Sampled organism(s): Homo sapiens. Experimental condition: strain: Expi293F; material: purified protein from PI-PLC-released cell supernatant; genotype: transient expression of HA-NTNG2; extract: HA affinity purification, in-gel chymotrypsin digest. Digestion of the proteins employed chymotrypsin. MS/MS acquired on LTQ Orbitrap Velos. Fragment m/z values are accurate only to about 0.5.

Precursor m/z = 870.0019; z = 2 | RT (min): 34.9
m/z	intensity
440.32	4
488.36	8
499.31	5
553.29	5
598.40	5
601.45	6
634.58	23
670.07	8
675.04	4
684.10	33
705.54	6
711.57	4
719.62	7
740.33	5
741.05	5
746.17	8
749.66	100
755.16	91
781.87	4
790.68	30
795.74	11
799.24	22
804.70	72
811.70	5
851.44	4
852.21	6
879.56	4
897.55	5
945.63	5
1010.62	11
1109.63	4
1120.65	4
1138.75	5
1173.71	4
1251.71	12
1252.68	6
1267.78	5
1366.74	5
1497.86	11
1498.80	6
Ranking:
1. AAVPVQDLGSTVIKEVL 0.99
PTMs: none
Precursor error: +0.9 ppm
Intensity explained: 64%
Protein match: Acetyl-CoA acetyltransferase, cytosolic (ACAT2, Q9BWD1)
Location: 26-42
Species: Homo sapiens
Stretches of unproven order: P4-Q6, D7-L8, S10-V12, K14-E15
Labelled peaks: 488.36: y4, 601.45: y5, 749.66: y14^2, 755.16: b15^2, 795.74: b16-H2O^2, 799.24: y15^2, 804.70: b16^2, 851.44: b9, 945.63: y9, 1120.65: b12-H2O, 1138.75: b12, 1173.71: y11, 1251.71: b13, 1252.68: b13 isotope, 1497.86: y14, 1498.80: y14 isotope